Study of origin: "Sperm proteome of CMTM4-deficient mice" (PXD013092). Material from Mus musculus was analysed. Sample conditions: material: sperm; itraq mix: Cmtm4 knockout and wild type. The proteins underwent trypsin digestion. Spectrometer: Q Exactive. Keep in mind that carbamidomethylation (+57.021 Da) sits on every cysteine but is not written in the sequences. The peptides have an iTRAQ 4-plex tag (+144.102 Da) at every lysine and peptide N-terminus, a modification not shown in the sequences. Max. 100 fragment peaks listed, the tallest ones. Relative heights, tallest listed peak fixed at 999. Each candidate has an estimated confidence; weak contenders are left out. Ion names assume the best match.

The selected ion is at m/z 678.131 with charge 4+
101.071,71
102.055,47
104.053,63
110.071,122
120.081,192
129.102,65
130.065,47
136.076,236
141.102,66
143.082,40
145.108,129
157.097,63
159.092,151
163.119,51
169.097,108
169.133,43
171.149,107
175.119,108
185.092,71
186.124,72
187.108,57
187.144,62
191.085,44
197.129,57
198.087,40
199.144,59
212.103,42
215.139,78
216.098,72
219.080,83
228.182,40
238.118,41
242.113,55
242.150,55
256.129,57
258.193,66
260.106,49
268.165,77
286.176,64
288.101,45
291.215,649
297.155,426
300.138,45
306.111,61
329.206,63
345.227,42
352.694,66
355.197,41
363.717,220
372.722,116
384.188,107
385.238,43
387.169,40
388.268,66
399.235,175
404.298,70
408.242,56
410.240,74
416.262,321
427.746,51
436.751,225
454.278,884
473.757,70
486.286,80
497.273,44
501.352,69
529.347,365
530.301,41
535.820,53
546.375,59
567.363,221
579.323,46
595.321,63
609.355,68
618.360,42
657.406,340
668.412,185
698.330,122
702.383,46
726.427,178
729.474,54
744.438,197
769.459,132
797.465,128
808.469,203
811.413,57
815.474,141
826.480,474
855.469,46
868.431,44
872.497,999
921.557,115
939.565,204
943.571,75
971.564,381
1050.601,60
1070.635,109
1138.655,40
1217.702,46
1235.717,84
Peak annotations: 291.215 (y1 +K), 454.278 (y2 +Y), 567.363 (y3 +I), 668.412 (y4 +T), 769.459 (y5 +T), 826.480 (y6 +G), 939.565 (y7 +L), 1138.655 (y9 +AQ), 1235.717 (y10 +P), 618.360 (y10++), 258.193 (b1 +I), 345.227 (b2 +S), 416.262 (b3 +A), 529.347 (b4 +L), 657.406 (b5 +Q), 744.438 (b6 +S), 815.474 (b7 +A), 872.497 (b8 +G), 971.564 (b9 +V), 1070.635 (b10 +V), 808.469 (y6-H2O), 921.557 (y7-H2O), 1050.601 (y8-NH3), 1217.702 (y10-H2O), 609.355 (y10-H2O++), 726.427 (b6-H2O), 797.465 (b7-H2O), 855.469 (b8-NH3), 388.268 (a3), 501.352 (a4), 943.571 (a9), 129.102 (internal-GV-CO), 141.102 (internal-PA-CO), 157.097 (internal-GV), 169.097 (internal-PA), 171.149 (internal-VV-CO), 185.092 (internal-SP), 187.108 (internal-VS), 187.144 (internal-TI-CO), 191.085 (internal-SM-CO), 197.129 (internal-TI-H2O), 198.087 (internal-QS-H2O), 199.144 (internal-VV), 215.139 (internal-TI), 216.098 (internal-QS), 219.080 (internal-SM), 238.118 (internal-SPA-H2O), 242.150 (internal-LQ), 256.129 (internal-SPA), 268.165 (internal-VVS-H2O), 286.176 (internal-VVS), 288.101 (internal-SMS-H2O), 297.155 (internal-PAQ), 306.111 (internal-SMS), 384.188 (internal-SPAQ), 387.169 (internal-MSPA), 410.240 (internal-PAQL), 101.071 (imm Q), 104.053 (imm M), 136.076 (imm Y), 145.108 (cleaved tag)
Match: ISALQSAGVVVSMSPAQLGTTIYK, high
Modified residues: only the fixed ones; Calculated monoisotopic mass: 2708.5026 Da; Share of listed intensity explained: 76%; Bonds covered: 19 of 23; Protein's organism: Mus musculus; Observed mass: 2708.495 Da; Order taken from the database: V11-S14, A16-Q17